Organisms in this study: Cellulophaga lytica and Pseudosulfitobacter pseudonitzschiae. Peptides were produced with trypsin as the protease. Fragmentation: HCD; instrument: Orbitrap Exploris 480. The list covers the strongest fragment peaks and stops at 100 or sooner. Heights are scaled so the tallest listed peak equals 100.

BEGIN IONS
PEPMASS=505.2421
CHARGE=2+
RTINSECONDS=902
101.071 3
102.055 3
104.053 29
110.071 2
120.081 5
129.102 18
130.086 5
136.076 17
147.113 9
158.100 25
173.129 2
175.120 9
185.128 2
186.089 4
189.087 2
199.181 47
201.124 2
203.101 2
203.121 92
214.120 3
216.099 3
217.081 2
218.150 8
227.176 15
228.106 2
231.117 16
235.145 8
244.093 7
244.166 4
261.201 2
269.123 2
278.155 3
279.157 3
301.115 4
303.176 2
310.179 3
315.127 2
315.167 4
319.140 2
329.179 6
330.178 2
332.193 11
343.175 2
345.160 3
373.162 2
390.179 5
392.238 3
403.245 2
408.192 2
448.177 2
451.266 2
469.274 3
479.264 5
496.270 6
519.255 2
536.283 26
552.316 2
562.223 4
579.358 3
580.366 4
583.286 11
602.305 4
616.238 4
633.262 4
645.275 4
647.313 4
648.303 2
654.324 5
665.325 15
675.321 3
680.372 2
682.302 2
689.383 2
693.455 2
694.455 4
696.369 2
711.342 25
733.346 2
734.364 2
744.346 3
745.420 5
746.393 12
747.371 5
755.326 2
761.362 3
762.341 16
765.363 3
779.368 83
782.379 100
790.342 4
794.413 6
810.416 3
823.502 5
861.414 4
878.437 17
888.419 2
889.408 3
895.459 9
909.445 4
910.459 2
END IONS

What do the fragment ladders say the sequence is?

The 2+ precursor ion, m/z 505.2421, has neutral mass 1008.470 Da.

y ladder as read from the C-terminus, with water plus a proton (19.018) as the base:
y1 147.113: +128.095 = K
y2 218.150: +71.037 = A
y3 332.193: +114.043 = N
y4 479.264: +147.071 = F
y5 536.283: +57.019 = G
y6 665.325: +129.042 = E
y7 779.368: +114.043 = N
y8 878.437: +99.069 = V
Gap from the last y ion to MH+: 131.04 = M

Reading from the N-terminal end, the b series starts at a proton (1.007):
b2 231.117: +230.110 = perhaps E + T, or M + V (order unknown)
b3 345.160: +114.043 = N

The match is the peptide MVNEGFNAK. Its calculated mass is 1008.470 Da.

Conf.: 0.99
Peak identities: {"immonium E": 102.055, "immonium M": 104.053, "immonium F": 120.081, "y1-18": 129.102, "y1-17": 130.086, "y1": 147.113, "internal NA": 186.089, "y2-17": 201.124, "a2": 203.121, "internal VN": 214.120, "internal NE-28": 216.099, "y2": 218.150, "b2": 231.117, "internal NE": 244.093, "internal NEG": 301.115, "y3-17": 315.167, "internal GFN": 319.140, "y3": 332.193, "b3": 345.160, "internal GFNA": 390.179, "y4": 479.264, "y5-17": 519.255, "y5": 536.283, "y6-18": 647.313, "y6-17": 648.303, "y6": 665.325, "y7-18": 761.362, "y7-17": 762.341, "y7": 779.368, "y8-17": 861.414, "y8": 878.437}